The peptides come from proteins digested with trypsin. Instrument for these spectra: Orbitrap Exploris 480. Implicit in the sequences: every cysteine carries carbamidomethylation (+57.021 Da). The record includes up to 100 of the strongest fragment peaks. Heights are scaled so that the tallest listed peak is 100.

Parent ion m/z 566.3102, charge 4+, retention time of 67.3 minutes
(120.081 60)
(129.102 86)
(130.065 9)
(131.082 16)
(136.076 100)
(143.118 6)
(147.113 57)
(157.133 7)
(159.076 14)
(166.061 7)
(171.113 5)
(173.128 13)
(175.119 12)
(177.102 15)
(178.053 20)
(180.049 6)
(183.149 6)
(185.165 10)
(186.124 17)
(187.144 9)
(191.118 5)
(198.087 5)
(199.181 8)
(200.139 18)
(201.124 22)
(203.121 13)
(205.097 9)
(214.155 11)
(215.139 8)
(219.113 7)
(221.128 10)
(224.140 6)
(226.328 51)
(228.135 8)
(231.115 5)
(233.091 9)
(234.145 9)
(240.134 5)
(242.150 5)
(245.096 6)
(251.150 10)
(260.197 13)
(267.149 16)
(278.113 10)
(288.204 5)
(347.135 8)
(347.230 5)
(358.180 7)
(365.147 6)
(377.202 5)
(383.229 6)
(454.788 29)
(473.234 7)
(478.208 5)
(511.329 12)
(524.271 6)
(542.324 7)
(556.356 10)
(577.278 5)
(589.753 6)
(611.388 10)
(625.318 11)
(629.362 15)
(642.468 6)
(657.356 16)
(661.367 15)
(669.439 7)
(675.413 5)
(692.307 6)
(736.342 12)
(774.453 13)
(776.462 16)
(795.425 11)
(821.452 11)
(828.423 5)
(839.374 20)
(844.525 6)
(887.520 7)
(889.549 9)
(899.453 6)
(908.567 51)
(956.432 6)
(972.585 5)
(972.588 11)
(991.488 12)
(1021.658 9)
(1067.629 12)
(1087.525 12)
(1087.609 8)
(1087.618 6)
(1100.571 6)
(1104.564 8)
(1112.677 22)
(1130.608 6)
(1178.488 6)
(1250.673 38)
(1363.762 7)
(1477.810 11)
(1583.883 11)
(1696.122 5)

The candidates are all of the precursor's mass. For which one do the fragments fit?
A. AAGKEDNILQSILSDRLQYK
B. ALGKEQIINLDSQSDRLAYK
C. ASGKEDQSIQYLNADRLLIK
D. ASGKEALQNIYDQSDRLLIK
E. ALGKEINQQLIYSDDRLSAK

D, that is, ASGKEALQNIYDQSDRLLIK. Totals of matched b and y ions: 1 for A, 2 for B, 6 for C, 14 for D and 2 for E.

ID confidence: very strong, 99%
Fragment annotation: imm Y 136.076; y1-H2O 129.102; y1 147.113; y10 1250.673; b7 657.356; a2 131.082; a7 629.362; b2 159.076; y2 260.197; y12 1477.810; y3^2+ 187.144; y9 1087.609; y11 1363.762; b5 473.234; y7 844.525; b9 899.453; y5 642.468; b3-H2O 198.087; y8 972.585
Another precursor seems to contribute: YRWTEYGLTFTEK (3+, m/z 565.28): y3 377.202; y4 524.271; y5 625.318; b5 736.342; y7 795.425; b7 956.432; y9 1087.525